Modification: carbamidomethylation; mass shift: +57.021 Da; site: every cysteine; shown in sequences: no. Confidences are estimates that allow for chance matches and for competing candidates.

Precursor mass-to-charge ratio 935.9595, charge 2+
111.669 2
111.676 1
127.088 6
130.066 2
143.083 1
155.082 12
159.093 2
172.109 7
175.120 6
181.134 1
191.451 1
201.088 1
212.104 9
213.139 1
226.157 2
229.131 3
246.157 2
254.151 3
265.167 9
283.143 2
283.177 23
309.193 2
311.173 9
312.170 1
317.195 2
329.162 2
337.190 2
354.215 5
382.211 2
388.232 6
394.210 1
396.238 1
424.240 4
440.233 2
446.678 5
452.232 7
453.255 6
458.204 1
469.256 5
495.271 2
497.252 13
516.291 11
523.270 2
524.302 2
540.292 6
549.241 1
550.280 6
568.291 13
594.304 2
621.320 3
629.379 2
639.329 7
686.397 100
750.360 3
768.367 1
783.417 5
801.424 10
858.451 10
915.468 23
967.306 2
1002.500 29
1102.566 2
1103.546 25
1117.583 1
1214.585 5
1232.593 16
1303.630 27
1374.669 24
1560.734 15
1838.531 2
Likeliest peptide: GPGVWAAETSGGN(+0.98)GLGAAAAR, high, 99%
Modified residues: deamidation on N13; Formula: C79H123N25O28; Monoisotopic mass: 1869.8969 Da; Explained intensity: 84%; Backbone bonds with an ion: 18 of 20; Source protein: Ubiquitin carboxyl-terminal hydrolase MINDY-2 (MINDY2, Q8NBR6); Residues: 40-60; Protein's organism: Homo sapiens; Precursor neutral mass: 1869.904 Da
Annotated peaks: a2 at 127.09; int. AA at 143.08; b2 at 155.08; imm(W) at 159.09; y1 at 175.12; int. AE at 201.09; b3 at 212.10; y2-NH3 at 229.13; y2 at 246.16; int. PGV at 254.15; a4 at 283.18; b4 at 311.17; y3 at 317.20; int. WAA at 329.16; y4 at 388.23; int. PGVW at 440.23; int. WAAE at 458.20; a5 at 469.26; b5 at 497.25; y6 at 516.29; a6 at 540.29; b6-H2O at 550.28; b6 at 568.29; b7-H2O at 621.32; y7 at 629.38; b7 at 639.33; y8 at 686.40; b8-H2O at 750.36; b8 at 768.37; y9 at 801.42; y10 at 858.45; y11 at 915.47; y12 at 1002.50; y13 at 1103.55; y14-H2O at 1214.59; y14 at 1232.59; y15 at 1303.63; y16 at 1374.67; y17 at 1560.73

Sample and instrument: The origin of the sample is Homo sapiens. How were the ions fragmented? By HCD.